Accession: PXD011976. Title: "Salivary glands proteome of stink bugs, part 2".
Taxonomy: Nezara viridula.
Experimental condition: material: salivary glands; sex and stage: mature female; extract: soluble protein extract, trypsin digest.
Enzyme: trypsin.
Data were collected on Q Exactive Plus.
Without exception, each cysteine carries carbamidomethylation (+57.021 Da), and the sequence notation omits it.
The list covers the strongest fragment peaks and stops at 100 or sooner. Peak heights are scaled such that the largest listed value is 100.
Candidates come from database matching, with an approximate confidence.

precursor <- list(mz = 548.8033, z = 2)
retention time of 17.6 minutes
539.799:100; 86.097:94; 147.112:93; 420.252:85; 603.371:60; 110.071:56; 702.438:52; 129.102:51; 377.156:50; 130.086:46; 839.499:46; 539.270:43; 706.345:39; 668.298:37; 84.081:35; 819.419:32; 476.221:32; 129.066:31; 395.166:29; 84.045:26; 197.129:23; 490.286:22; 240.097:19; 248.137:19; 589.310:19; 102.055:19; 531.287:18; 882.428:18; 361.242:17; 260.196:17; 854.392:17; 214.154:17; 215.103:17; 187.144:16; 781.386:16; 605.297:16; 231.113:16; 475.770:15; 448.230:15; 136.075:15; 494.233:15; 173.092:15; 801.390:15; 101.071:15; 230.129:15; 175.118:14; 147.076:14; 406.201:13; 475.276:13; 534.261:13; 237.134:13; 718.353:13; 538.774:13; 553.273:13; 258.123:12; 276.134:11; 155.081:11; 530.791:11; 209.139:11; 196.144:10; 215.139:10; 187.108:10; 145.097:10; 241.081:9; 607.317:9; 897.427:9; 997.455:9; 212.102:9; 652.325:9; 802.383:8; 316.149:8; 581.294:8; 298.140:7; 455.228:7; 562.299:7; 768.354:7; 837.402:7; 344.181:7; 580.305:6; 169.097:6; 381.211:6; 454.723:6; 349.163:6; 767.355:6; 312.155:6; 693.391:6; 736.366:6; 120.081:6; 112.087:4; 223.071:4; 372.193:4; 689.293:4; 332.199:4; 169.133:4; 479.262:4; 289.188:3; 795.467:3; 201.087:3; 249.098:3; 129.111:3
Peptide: EQHVIETLK
P(correct): 0.99
Alternatives: none
PTMs: none | Chemical formula: C48H81N13O16 | Precursor mass error: -0.3 ppm | Bonds covered: 7 of 8 | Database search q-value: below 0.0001 | Residues whose order the peaks leave open: E1-Q2
Fragment annotation:
| m/z | ion |
|---|---|
| 539.799 | p-H2O++ |
| 86.097 | Imm-L/I |
| 147.112 | y1 |
| 420.252 | y7++ |
| 603.371 | y5 |
| 110.071 | Imm-H |
| 702.438 | y6 |
| 129.102 | y1-H2O |
| 377.156 | b3-H2O |
| 130.086 | y1-NH3 |
| 839.499 | y7 |
| 84.081 | Imm-K-NH3 |
| 476.221 | b4-H2O |
| 395.166 | b3 |
| 84.045 | Imm-E-H2O |
| 197.129 | internal TL-H2O |
| 490.286 | y4 |
| 240.097 | b2-H2O |
| 589.310 | b5-H2O |
| 102.055 | a1 |
| 361.242 | y3 |
| 260.196 | y2 |
| 187.144 | internal TL-CO |
| 475.770 | y8-NH3++ |
| 494.233 | b4 |
| 101.071 | Imm-Q |
| 475.276 | y8-H2O++ |
| 237.134 | y4-NH3++ |
| 718.353 | b6-H2O |
| 215.139 | internal TL |
| 241.081 | b2-NH3 |
| 607.317 | b5 |
| 837.402 | b7 |
| 344.181 | internal IET |
| 736.366 | b6 |
| 479.262 | internal HVIE |
Probably co-isolated: QFITAQGSSR [z=2] - y1 175.118, b2 276.134, y4 406.201, y5 534.261, y6 605.297, y7 706.345